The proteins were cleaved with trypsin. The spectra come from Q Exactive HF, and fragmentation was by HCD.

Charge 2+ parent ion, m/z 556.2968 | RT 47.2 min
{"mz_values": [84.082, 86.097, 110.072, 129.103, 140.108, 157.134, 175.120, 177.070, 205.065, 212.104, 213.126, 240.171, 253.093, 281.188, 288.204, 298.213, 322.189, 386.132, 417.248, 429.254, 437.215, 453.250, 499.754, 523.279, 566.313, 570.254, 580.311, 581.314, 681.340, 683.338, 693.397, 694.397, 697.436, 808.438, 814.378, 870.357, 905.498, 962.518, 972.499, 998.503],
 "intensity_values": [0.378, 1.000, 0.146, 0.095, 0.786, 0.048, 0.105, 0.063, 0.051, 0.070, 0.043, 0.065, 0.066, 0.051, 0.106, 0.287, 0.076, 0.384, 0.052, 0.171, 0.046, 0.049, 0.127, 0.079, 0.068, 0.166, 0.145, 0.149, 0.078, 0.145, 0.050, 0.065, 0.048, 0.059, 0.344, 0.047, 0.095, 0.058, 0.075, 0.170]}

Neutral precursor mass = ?
Neutral mass: 1110.579 Da; formula: (m/z − 1.00728) × 2.

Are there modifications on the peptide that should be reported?
Yes, it bears propionylation on K2 and propionylation on K5.

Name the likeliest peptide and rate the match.
IK[+56.0262]MLK[+56.0262]HDD
Confidence in the match: probable

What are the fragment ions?
immonium L/I 86.10; immonium H 110.07; internal HD 253.09; b2-NH3 281.19; b2 298.21; internal K[+56.0262]H 322.19; y3 386.13; b3 429.25; internal K[+56.0262]HD 437.22; y7^2 499.75; internal MLK[+56.0262]H 566.31; y4 570.25; y5 683.34; y6 814.38; y7 998.50